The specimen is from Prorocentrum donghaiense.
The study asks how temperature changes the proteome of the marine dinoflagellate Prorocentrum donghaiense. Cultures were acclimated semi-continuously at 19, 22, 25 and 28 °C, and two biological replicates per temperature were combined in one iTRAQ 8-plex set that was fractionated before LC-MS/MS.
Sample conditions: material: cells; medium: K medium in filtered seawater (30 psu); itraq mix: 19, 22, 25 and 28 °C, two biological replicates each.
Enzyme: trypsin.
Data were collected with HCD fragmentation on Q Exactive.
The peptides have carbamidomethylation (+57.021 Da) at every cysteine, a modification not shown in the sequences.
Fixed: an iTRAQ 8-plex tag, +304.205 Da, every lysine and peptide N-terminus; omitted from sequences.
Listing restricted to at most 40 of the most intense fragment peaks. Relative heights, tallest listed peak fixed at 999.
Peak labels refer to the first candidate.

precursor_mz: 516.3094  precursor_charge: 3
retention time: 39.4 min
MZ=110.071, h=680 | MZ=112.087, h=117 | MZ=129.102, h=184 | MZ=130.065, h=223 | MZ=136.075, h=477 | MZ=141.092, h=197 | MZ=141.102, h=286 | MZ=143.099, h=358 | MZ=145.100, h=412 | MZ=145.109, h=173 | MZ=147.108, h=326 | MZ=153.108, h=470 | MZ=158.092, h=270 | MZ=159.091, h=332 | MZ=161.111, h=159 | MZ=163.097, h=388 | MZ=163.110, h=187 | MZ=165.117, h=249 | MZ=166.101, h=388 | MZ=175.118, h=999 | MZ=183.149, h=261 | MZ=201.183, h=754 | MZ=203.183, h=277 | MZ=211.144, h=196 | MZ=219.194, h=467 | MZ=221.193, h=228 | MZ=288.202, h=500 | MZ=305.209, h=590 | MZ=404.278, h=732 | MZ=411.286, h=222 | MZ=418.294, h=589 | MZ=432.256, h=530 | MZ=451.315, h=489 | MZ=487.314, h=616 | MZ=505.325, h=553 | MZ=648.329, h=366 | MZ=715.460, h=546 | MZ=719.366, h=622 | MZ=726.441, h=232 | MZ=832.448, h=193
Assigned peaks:
y1 +R	175.12
y4 +VAS	432.26
y6 +TD	648.33
y7 +A	719.37
y8 +I	832.45
b1 +V	404.28
b2 +T	505.33
b4 +PL	715.46
y1-NH3	158.09
b2-H2O	487.31
immonium R-NH3	112.09
intact tag	305.21
Best candidate: VTPLIATDVASR
Estimated confidence: almost certain, 99%
Lower-ranked matches: none
PTMs: only the fixed ones | Formula: C61[13C]7H119N18[15N]O21 | Mass error: +2.0 ppm | Intensity explained: 39% | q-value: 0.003 | Stretches of unproven order: P3-L4, T7-D8, V9-S11